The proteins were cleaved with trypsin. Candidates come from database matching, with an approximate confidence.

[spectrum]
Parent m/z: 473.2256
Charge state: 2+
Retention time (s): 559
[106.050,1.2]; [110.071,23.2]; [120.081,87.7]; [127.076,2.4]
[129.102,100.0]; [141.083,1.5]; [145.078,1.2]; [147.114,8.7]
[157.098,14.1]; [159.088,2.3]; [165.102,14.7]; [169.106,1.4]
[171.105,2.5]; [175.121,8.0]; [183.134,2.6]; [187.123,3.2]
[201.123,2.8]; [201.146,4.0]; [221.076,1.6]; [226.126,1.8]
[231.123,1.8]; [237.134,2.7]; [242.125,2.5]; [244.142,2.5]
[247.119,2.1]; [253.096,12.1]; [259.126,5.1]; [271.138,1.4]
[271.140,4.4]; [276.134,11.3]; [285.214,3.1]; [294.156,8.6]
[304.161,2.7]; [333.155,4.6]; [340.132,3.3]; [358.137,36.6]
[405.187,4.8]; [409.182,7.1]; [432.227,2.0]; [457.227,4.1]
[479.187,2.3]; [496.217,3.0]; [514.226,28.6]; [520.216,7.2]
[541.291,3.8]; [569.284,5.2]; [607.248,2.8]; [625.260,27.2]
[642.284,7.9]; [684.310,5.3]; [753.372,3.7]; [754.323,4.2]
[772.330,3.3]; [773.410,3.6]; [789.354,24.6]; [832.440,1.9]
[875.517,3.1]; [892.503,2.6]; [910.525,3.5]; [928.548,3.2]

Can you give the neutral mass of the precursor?
That works out to 944.437 Da: (m/z − 1.00728) × 2.

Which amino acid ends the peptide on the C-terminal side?
S = serine.

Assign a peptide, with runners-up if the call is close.
GVFQGVHDS (99%)

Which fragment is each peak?
106.050 -> y1, 110.071 -> imm H, 120.081 -> imm F, 129.102 -> a2, 157.098 -> b2, 221.076 -> y2, 237.134 -> internal-VH, 253.096 -> internal-HD, 276.134 -> internal-FQ, 294.156 -> internal-GVH, 304.161 -> b3, 333.155 -> internal-FQG, 358.137 -> y3, 409.182 -> internal-GVHD, 432.227 -> b4, 496.217 -> y5-H2O, 514.226 -> y5, 625.260 -> y6-NH3, 642.284 -> y6, 772.330 -> y7-NH3, 789.354 -> y7

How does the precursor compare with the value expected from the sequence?
With a calculated m/z of 473.2249, the error comes to +1.5 ppm.

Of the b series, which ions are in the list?
b2, b3 and b4.

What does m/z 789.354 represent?
At m/z 789.354: y7, corresponding to the last 7 residues (FQGVHDS), charge 1+.

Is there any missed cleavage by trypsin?
None.